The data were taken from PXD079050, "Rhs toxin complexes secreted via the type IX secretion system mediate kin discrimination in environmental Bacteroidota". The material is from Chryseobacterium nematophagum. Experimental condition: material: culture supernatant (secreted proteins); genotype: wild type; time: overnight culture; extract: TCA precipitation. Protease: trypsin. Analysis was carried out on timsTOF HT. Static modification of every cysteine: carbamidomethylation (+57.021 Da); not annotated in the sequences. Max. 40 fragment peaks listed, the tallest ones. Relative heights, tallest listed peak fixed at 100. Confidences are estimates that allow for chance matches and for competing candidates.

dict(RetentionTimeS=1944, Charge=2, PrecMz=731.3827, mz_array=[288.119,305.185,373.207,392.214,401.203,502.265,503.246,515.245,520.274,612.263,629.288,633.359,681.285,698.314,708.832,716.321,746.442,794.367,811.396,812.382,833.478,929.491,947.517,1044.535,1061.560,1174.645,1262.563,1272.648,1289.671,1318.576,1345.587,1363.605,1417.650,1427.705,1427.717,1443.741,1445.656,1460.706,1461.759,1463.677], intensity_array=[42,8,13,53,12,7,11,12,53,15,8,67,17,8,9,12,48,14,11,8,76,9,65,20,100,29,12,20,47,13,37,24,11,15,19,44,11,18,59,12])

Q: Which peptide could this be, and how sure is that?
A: {"TADLNNSLLQSTGK": "99%"}

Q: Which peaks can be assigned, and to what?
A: [(288.119, "b3"), (305.185, "y3"), (373.207, "a4"), (392.214, "y4"), (401.203, "b4"), (502.265, "y5-H2O"), (503.246, "y5-NH3"), (515.245, "b5"), (520.274, "y5"), (612.263, "b6-NH3"), (629.288, "b6"), (633.359, "y6"), (698.314, "b7-H2O"), (716.321, "b7"), (746.442, "y7"), (811.396, "b8-H2O"), (812.382, "b8-NH3"), (833.478, "y8"), (947.517, "y9"), (1044.535, "y10-NH3"), (1061.560, "y10"), (1174.645, "y11"), (1272.648, "y12-NH3"), (1289.671, "y12"), (1461.759, "prec")]

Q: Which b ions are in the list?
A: b3, b4, b5, b6 and b7.

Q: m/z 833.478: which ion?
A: m/z 833.478 corresponds to y8, i.e. the last 8 residues (SLLQSTGK), charge 1+.

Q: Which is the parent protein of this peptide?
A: Aminopeptidase N (D1631_12870, A0A3M7TI43), residues 445 to 458; it is shared, with other genes numbering 1.

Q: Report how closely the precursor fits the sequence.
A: Calculated m/z 731.3808 implies an error of +2.6 ppm.